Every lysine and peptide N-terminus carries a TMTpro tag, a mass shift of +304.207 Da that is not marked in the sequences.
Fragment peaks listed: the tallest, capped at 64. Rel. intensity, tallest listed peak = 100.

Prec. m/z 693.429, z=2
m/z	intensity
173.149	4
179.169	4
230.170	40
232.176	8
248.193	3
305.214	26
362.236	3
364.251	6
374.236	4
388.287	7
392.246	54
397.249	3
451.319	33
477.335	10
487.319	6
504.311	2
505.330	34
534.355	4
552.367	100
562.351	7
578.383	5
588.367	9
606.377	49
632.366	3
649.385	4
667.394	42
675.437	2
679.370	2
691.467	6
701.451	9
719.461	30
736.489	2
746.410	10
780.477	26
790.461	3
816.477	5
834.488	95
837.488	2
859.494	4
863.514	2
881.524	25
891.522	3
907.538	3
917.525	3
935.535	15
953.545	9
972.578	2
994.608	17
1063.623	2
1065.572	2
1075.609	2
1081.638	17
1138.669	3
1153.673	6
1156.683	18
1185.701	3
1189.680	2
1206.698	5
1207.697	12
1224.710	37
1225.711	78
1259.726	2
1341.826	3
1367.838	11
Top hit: SLTLDTK [confident]
PTMs: only the fixed ones; Monoisotopic mass: 1384.8423 Da; Matched intensity: 65%; Bond coverage: 6 of 6; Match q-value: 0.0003; Species: Mus musculus
Ion assignments: 451.319 = y1, 552.367 = y2, 667.394 = y3, 780.477 = y4, 881.524 = y5, 994.608 = y6, 392.246 = b1, 505.330 = b2, 606.377 = b3, 719.461 = b4, 834.488 = b5, 935.535 = b6, 534.355 = y2-H2O, 649.385 = y3-H2O, 863.514 = y5-H2O, 487.319 = b2-H2O, 588.367 = b3-H2O, 701.451 = b4-H2O, 816.477 = b5-H2O, 917.525 = b6-H2O, 364.251 = a1, 477.335 = a2, 578.383 = a3, 691.467 = a4, 907.538 = a6, 305.214 = tag ion

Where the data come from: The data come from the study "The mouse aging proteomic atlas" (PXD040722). The sample was prepared from Mus musculus. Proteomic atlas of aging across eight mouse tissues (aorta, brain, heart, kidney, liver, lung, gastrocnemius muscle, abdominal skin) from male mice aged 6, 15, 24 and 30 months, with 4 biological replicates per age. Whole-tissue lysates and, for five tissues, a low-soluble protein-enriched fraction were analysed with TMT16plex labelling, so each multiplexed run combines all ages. Sample details: strain: C57BL/6J; genotype: wild type; mixed in run: ages 6, 15, 24 and 30 months. Proteins were digested with trypsin. Instrument | Orbitrap Fusion Lumos.